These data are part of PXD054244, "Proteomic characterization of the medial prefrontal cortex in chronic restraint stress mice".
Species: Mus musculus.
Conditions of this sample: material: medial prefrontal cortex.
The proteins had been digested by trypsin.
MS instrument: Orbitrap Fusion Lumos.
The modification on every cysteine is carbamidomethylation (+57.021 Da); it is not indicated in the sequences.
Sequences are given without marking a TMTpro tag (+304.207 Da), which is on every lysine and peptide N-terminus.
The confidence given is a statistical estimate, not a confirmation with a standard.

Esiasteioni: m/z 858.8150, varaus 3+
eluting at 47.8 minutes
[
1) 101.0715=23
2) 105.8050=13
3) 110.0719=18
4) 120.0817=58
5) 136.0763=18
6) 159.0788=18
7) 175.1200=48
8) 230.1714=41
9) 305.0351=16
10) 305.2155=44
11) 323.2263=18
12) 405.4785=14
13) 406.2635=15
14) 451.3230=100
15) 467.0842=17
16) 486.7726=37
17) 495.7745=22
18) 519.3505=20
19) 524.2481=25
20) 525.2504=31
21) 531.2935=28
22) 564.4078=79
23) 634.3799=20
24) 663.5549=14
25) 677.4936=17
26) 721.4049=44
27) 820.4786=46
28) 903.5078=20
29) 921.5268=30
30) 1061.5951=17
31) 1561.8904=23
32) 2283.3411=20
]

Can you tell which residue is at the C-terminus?
K, that is, lysine.

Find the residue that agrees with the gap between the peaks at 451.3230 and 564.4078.
That is a gap of 113.0848, so it matches leucine or isoleucine (L/I) (residue mass 113.0841).

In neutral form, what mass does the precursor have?
Result 2573.423 Da; calc: (m/z − 1.00728) × 3.

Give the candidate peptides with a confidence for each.
TIDSVTSAQMLQGCTILK (prob. 99%)

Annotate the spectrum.
101.0715 = imm. Q, 159.0788 = SA internal, 305.2155 = intact tag, 406.2635 = b1, 451.3230 = y1, 519.3505 = b2, 564.4078 = y2, 634.3799 = b3, 677.4936 = y3, 721.4049 = b4, 820.4786 = b5, 903.5078 = b6-18, 921.5268 = b6, 1061.5951 = b8-18